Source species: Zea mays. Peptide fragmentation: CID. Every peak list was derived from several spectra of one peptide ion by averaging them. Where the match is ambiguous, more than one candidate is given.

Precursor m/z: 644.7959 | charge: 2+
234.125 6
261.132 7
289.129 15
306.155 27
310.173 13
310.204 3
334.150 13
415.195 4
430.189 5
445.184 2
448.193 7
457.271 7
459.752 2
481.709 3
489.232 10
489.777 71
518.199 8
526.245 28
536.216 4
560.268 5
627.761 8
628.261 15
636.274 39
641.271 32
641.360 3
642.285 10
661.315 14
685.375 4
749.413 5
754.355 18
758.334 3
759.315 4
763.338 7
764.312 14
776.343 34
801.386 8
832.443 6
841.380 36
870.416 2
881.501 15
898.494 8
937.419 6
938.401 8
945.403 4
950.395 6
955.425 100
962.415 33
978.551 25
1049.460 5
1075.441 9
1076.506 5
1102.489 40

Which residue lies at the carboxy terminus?
K, that is, lysine.

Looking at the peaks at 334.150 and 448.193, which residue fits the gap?
Gap: 114.043 | Match: asparagine (N) | Residue mass: 114.043

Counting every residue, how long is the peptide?
10 residues long.

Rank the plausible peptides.
WFNSIDSEYK
Estimated confidence: very strong, 99%

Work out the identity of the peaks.
306.155 → a2
310.173 → y2
334.150 → b2
430.189 → b3-H2O
445.184 → internal-IDSE
448.193 → b3
518.199 → b4-NH3
526.245 → y4
636.274 → precursor-NH3 2+
641.271 → y5
642.285 → y5 isotope
754.355 → y6
763.338 → b6
841.380 → y7
937.419 → y8-H2O
938.401 → y8-NH3
955.425 → y8
1102.489 → y9